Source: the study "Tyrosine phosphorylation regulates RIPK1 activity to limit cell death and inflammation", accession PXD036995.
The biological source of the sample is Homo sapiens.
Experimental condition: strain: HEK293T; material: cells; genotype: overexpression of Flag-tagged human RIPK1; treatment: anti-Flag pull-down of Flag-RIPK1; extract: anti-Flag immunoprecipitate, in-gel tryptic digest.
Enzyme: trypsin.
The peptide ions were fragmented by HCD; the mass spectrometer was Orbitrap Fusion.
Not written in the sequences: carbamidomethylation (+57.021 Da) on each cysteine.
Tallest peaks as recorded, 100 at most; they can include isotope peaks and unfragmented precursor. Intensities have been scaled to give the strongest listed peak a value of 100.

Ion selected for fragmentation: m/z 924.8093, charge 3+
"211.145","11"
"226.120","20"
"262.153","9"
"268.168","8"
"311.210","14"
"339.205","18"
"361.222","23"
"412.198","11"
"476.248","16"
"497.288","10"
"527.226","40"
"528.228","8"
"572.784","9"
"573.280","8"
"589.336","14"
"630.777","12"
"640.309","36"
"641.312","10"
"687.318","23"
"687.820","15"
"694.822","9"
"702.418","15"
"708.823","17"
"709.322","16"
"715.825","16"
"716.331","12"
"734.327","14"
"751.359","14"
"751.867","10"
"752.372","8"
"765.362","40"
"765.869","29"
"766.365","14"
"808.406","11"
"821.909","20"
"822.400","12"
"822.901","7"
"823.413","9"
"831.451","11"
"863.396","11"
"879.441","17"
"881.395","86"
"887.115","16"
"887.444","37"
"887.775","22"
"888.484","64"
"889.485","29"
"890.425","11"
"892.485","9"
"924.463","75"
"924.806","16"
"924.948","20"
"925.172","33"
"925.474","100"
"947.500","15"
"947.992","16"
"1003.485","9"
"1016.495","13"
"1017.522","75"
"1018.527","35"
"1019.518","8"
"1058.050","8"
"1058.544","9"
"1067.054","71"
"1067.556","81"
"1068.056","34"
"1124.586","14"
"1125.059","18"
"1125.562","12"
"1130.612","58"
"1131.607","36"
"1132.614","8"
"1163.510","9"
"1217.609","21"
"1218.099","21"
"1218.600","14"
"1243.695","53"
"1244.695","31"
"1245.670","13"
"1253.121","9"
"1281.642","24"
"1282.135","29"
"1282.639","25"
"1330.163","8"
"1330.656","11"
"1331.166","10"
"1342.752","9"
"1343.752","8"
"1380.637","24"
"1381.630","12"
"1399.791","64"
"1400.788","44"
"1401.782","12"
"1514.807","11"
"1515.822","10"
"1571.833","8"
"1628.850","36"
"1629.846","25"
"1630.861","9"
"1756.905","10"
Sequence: LPGAWDPAAHQGGN(deam)GVLLEGELIDVSR [confident]
PTMs: deamidation on N14 | Chemical formula: C122H190N34O40 | Calculated monoisotopic mass: 2771.3879 Da | Error: +6.6 ppm | Cleavages seen: 24 of 26 | Protein match: Arpin (ARPIN, Q7Z6K5) | Species: Homo sapiens | Observed mass: 2771.406 Da
Matched peaks: 211.145 b2, 226.120 internal-PGA, 262.153 y2, 268.168 b3, 311.210 a4, 339.205 b4, 361.222 y3, 412.198 internal-PGAW, 476.248 y4, 527.226 internal-PGAWD, 528.228 internal-PGAWD 13C, 572.784 b11^2, 573.280 b11^2 13C, 589.336 y5, 640.309 b6, 641.312 b6 13C, 687.318 b14^2, 687.820 b14^2 13C, 702.418 y6, 715.825 b15^2, 716.331 b15^2 13C, 765.362 b16^2, 765.869 b16^2 13C, 766.365 b16^2 13C2, 808.406 b8, 821.909 b17^2, 831.451 y7, 879.441 b9, 887.115 y26^3, 887.444 y26^3 13C, 887.775 y26^3 13C2, 888.484 y8, 889.485 y8 13C, 924.806 precursor^3, 947.500 y18^2, 1016.495 b10, 1017.522 y9, 1018.527 y9 13C, 1058.050 y21-H2O^2, 1058.544 y21-H2O^2 13C, 1067.054 y21^2, 1067.556 y21^2 13C, 1068.056 y21^2 13C2, 1124.586 y22^2, 1130.612 y10, 1131.607 y10 13C, 1132.614 y10 13C2, 1217.609 y23^2, 1243.695 y11, 1244.695 y11 13C, 1253.121 y24^2, 1281.642 y25^2, 1282.135 y25^2 13C, 1282.639 y25^2 13C2, 1330.163 y26^2, 1330.656 y26^2 13C, 1331.166 y26^2 13C2, 1342.752 y12, 1343.752 y12 13C, 1399.791 y13, 1400.788 y13 13C, 1401.782 y13 13C2, 1514.807 y14, 1515.822 y14 13C, 1571.833 y15, 1628.850 y16, 1629.846 y16 13C, 1630.861 y16 13C2, 1756.905 y17